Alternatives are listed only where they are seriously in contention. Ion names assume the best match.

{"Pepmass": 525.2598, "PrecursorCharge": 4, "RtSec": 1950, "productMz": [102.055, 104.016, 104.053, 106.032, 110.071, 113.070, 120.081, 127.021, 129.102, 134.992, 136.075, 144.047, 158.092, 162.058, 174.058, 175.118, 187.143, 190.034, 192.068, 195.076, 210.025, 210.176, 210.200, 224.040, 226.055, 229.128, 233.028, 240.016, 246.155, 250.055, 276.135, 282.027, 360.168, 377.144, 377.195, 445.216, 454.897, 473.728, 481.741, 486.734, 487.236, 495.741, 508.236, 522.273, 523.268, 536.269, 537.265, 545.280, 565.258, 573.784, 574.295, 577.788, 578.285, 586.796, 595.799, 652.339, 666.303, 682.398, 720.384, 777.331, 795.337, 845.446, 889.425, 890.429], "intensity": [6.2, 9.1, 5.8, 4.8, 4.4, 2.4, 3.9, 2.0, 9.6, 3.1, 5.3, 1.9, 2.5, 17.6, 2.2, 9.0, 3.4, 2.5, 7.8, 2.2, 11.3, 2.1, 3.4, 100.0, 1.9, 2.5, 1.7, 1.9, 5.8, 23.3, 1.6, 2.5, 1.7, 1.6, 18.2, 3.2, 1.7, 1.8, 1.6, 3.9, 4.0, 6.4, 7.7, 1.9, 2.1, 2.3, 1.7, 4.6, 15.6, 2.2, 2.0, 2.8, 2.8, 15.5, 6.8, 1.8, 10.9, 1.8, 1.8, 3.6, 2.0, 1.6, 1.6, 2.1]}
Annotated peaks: 102.055 immonium E, 104.053 immonium M, 110.071 immonium H, 120.081 immonium F, 136.075 immonium Y, 158.092 y1-NH3, 175.118 y1, 229.128 y2-NH3, 246.155 y2, 360.168 y3-NH3, 377.195 y3, 445.216 b7++, 486.734 b8-H2O++, 487.236 b8-H2O++ isotope, 495.741 b8++, 508.236 y4, 536.269 b9-H2O++, 545.280 b9++, 565.258 y5, 586.796 b10-H2O++, 595.799 b10++, 652.339 b11++, 666.303 y6, 777.331 y7-H2O, 795.337 y7, 889.425 b7
Proposed peptides:
1) KFQYGQHTVTIETGMMAR, probability 0.99
PTMs: none; Calculated mass: 2097.0136 Da; Precursor error: -1.7 ppm; Matched intensity: 39%; Backbone bonds with an ion: 11 of 17; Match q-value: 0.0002; Order not fixed by the main ion series: K1-H7

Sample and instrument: Proteins were cut into peptides with trypsin. MS used: Q Exactive HF.